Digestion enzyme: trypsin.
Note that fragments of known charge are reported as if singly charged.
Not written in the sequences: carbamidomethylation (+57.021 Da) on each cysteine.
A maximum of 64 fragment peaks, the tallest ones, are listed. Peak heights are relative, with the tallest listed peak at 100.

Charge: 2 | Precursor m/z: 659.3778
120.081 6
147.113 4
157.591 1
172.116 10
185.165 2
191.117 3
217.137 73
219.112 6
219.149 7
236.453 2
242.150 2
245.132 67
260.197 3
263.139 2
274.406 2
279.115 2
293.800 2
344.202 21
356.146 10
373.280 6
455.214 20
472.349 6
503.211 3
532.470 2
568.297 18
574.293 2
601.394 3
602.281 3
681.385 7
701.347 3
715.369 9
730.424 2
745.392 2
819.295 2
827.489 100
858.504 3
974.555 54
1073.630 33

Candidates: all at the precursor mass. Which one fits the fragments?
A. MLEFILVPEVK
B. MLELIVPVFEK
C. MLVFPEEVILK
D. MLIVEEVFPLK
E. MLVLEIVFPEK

C

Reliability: 99%
Explained peaks: 120.08 immonium F, 147.11 y1+, 217.14 a2+, 245.13 b2+, 260.20 y2+, 344.20 b3+, 356.15 PEE internal, 373.28 y3+, 455.21 PEEV internal, 472.35 y4+, 503.21 FPEE internal, 568.30 PEEVI internal, 601.39 y5+, 681.39 PEEVIL internal, 827.49 y7+, 974.56 y8+, 1073.63 y9+